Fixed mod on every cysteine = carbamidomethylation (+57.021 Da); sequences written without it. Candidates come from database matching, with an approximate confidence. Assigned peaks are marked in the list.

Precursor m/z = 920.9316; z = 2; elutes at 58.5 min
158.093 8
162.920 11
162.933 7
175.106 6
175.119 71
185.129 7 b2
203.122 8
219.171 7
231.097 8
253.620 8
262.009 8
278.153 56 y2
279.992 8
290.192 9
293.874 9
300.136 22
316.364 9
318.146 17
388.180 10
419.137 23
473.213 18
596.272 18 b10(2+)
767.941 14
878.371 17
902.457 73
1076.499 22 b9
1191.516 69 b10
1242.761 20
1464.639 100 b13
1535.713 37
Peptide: LAEQAERYDDMAAVMK
Match probability: 0.90
Runners-up: n/a
Formula: C77H125N21O27S2
Monoisotopic mass: 1839.8495 Da
Precursor mass error: -0.5 ppm
Observed mass: 1839.849 Da
Stretches of unproven order: L1-A2, E3-D9, M11-A13, M15-K16

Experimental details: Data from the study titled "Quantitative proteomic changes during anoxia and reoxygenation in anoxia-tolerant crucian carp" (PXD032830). Tissue lysis, acetone precipitation, reduction and alkylation, trypsin digestion, ZipTip C18 cleanup; nano-LC on a 50 cm PepMap C18 column with a Q Exactive, data-dependent top-10 HCD, label-free quantification. Sample details: organism: Carassius carassius. The protease here was trypsin. Acquisition instrument: Q Exactive.